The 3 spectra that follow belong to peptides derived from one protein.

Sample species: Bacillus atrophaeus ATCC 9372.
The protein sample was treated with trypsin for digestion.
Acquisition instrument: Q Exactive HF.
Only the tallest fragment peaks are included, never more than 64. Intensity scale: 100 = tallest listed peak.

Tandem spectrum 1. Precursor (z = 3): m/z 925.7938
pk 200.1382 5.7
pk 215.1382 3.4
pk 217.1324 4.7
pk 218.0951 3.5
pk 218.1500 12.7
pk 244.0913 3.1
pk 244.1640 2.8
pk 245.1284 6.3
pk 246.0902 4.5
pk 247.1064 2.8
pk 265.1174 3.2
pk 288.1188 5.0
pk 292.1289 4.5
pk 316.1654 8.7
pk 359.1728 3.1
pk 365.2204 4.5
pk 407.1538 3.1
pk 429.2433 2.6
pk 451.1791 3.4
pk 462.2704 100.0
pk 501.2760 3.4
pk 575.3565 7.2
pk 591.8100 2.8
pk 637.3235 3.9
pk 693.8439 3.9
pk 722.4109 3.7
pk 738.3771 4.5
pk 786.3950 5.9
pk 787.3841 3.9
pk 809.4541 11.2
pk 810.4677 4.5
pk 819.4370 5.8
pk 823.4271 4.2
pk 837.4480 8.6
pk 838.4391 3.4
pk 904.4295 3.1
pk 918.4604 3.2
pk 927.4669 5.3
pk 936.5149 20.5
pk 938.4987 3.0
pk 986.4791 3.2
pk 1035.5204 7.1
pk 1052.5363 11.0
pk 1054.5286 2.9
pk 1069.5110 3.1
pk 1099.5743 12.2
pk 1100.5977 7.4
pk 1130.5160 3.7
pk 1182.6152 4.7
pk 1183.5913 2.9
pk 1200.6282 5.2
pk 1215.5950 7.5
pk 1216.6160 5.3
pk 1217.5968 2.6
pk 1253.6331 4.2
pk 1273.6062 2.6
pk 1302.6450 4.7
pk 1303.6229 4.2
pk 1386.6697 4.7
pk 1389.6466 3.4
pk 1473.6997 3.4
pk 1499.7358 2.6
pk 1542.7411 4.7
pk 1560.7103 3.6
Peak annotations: 218.1500 [y2 +AK] | 365.2204 [y3 +F] | 462.2704 [y4 +P] | 575.3565 [y5 +I] | 722.4109 [y6 +F] | 809.4541 [y7 +S] | 1052.5363 [y9 +QD] | 1215.5950 [y10 +Y] | 1302.6450 [y11 +S] | 1389.6466 [y12 +S] | 215.1382 [b2 +IT] | 637.3235 [b6] | 738.3771 [b7 +T] | 837.4480 [b8 +V] | 936.5149 [b9 +V] | 1099.5743 [b10 +Y] | 1200.6282 [b11 +T] | 1386.6697 [b13 +AD] | 693.8439 [b13^2] | 1473.6997 [b14 +S] | 200.1382 [y2-H2O] | 1035.5204 [y9-NH3] | 819.4370 [b8-H2O] | 1182.6152 [b11-H2O] | 591.8100 [b11-H2O^2] | 1253.6331 [b12-H2O] | 1542.7411 [b15-H2O] | 217.1324 [int. PF-CO] | 244.0913 [int. QD] | 245.1284 [int. PF] | 247.1064 [int. YT-H2O] | 265.1174 [int. YT] | 288.1188 [int. TAD] | 292.1289 [int. YQ] | 316.1654 [int. PFA] | 407.1538 [int. YQD] | 451.1791 [int. YTAD]
Possible sequences:
1. ITDGIHTVVYTADSSYQDSFIPFAK (probable, 90%)

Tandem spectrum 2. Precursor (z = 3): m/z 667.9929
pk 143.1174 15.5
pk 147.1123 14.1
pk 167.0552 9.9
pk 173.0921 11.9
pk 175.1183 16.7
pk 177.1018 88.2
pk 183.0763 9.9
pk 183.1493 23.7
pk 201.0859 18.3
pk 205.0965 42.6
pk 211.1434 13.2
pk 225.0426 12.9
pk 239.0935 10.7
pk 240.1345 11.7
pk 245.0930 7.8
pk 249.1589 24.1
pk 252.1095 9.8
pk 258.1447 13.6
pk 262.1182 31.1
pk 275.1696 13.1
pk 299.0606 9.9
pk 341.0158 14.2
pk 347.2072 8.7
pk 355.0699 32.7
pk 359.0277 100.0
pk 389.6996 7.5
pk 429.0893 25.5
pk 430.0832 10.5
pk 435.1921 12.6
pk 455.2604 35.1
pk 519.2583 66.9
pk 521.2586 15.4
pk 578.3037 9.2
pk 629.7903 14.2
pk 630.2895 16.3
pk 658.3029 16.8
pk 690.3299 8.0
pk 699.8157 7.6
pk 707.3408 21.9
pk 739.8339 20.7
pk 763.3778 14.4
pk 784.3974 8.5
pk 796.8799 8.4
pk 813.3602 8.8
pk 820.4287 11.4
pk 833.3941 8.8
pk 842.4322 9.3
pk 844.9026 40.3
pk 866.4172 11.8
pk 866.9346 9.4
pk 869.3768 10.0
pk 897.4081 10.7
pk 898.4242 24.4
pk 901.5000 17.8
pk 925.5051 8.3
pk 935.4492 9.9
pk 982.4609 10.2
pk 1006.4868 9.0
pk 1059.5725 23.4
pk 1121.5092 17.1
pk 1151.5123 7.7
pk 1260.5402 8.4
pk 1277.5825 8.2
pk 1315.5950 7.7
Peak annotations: 175.1183 [y1 +R] | 578.3037 [y4 +QFQ] | 707.3408 [y5 +E] | 820.4287 [y6 +I] | 935.4492 [y7 +D] | 1006.4868 [y8 +A] | 1121.5092 [y9 +D] | 629.7903 [y10^2 +H] | 1315.5950 [y11 +G] | 658.3029 [y11^2] | 739.8339 [y12^2 +Y] | 844.9026 [y14^2 +PI] | 201.0859 [b2 +EA] | 183.0763 [b2-H2O] | 173.0921 [a2] | 630.2895 [y10^2 13C]
Possible sequences:
1. EALPIYGHDADIEQFQR (confident, 99%)

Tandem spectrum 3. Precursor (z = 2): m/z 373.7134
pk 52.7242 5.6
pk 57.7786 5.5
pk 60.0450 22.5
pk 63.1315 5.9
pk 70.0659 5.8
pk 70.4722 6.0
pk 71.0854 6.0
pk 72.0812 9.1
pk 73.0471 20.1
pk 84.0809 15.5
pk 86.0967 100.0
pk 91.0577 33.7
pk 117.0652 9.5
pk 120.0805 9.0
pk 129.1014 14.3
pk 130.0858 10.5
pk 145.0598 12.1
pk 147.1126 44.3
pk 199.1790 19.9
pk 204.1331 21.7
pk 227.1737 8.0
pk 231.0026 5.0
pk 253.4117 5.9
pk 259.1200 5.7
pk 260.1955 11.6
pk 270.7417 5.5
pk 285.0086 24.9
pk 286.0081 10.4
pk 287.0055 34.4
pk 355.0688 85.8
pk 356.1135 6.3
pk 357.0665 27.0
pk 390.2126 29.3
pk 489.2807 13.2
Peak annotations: 147.1126 [y1 +K] | 204.1331 [y2 +G] | 390.2126 [y3 +W] | 489.2807 [y4 +V] | 145.0598 [b2 +SG] | 129.1014 [y1-H2O] | 130.0858 [y1-NH3] | 60.0450 [a1] | 117.0652 [a2] | 72.0812 [imm(V)] | 84.0809 [imm(K-NH3)] | 86.0967 [imm(L/I)]
Possible sequences:
1. SGLVWGK (confident, 99%)

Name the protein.
Metal-dependent hydrolase (BATR1942_02730, A0ABM5LUJ9).

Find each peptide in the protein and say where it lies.
EALPIYGHDADIEQFQR (86-102), ITDGIHTVVYTADSSYQDSFIPFAK (143-167), SGLVWGK (238-244).

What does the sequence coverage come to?
Out of 244 residues, 49; that is 20%.